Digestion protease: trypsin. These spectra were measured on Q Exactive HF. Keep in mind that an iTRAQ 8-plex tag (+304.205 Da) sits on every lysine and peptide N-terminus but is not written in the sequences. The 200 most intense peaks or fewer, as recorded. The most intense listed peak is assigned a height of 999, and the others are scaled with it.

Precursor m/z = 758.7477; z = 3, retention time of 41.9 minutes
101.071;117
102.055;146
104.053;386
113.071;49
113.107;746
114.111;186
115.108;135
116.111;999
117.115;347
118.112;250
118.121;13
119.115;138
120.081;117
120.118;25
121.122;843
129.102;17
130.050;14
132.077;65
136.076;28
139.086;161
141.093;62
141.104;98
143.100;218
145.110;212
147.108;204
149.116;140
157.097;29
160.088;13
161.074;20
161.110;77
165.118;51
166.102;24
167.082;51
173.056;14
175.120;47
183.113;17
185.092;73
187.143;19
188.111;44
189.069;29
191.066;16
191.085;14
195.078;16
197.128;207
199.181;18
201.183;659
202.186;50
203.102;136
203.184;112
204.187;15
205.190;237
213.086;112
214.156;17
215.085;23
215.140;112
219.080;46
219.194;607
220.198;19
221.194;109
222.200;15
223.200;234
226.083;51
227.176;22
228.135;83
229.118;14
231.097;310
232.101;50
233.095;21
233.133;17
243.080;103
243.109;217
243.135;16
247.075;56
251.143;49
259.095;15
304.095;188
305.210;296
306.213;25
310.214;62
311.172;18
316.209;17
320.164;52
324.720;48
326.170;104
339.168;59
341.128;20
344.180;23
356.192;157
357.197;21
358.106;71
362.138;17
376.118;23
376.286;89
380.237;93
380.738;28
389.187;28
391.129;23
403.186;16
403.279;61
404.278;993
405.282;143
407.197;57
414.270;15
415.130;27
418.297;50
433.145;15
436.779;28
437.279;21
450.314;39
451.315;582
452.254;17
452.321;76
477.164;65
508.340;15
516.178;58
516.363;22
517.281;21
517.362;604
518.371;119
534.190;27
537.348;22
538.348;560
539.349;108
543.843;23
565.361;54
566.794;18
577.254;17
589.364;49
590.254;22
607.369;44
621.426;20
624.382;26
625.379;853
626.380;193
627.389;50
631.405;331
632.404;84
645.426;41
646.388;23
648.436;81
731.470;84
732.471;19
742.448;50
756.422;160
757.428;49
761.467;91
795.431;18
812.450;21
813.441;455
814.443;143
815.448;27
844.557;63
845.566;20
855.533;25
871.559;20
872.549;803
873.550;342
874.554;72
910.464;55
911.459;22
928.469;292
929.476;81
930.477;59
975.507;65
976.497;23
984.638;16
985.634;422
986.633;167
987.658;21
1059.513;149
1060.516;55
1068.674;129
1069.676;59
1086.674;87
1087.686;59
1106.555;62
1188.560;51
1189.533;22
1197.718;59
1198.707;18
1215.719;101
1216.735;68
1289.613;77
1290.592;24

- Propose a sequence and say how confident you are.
  VINQILTEMDGMSSK (confidence 99%)

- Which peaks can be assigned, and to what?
  * 101.071 = imm(Q)
* 102.055 = imm(E)
* 104.053 = imm(M)
* 113.107 = reporter
* 114.111 = reporter
* 115.108 = reporter
* 116.111 = reporter
* 117.115 = reporter
* 118.112 = reporter
* 118.121 = reporter
* 119.115 = reporter
* 120.118 = reporter
* 121.122 = reporter
* 161.074 = internal GM-CO
* 173.056 = internal DG
* 187.143 = internal LT-CO
* 189.069 = internal GM
* 191.085 = internal MS-CO
* 197.128 = internal LT-H2O
* 199.181 = internal IL-CO
* 203.102 = internal TE-CO
* 213.086 = internal TE-H2O
* 215.140 = internal LT
* 219.080 = internal MS
* 227.176 = internal IL
* 228.135 = internal IN
* 231.097 = internal TE
* 232.101 = internal TE isotope
* 243.109 = internal NQ
* 247.075 = internal MD
* 304.095 = internal MDG
* 305.210 = cleaved tag
* 306.213 = cleaved tag isotope
* 326.170 = internal LTE-H2O
* 344.180 = internal LTE
* 356.192 = internal INQ
* 357.197 = internal INQ isotope
* 358.106 = internal EMD-H2O
* 362.138 = internal TEM
* 376.118 = internal EMD
* 376.286 = a1
* 391.129 = internal DGMS
* 404.278 = b1
* 405.282 = b1 isotope
* 451.315 = y1
* 452.321 = y1 isotope
* 477.164 = internal TEMD
* 517.362 = b2
* 538.348 = y2
* 539.349 = y2 isotope
* 607.369 = y3-H2O
* 625.379 = y3
* 626.380 = y3 isotope
* 627.389 = y3 2nd isotope
* 631.405 = b3
* 632.404 = b3 isotope
* 742.448 = b4-NH3
* 756.422 = y4
* 757.428 = y4 isotope
* 795.431 = y5-H2O
* 813.441 = y5
* 814.443 = y5 isotope
* 815.448 = y5 2nd isotope
* 844.557 = a5
* 845.566 = a5 isotope
* 855.533 = b5-NH3
* 872.549 = b5
* 873.550 = b5 isotope
* 874.554 = b5 2nd isotope
* 910.464 = y6-H2O
* 928.469 = y6
* 929.476 = y6 isotope
* 930.477 = y6 2nd isotope
* 985.634 = b6
* 986.633 = b6 isotope
* 1059.513 = y7
* 1060.516 = y7 isotope
* 1068.674 = b7-H2O
* 1069.676 = b7-H2O isotope
* 1086.674 = b7
* 1087.686 = b7 isotope
* 1188.560 = y8
* 1197.718 = b8-H2O
* 1198.707 = b8-NH3
* 1215.719 = b8
* 1289.613 = y9

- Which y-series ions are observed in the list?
  y1, y2, y3, y4, y5, y6, y7, y8 and y9.

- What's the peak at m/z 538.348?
  mz=538.348; ion=y2; description=the last 2 residues (SK), charge 1+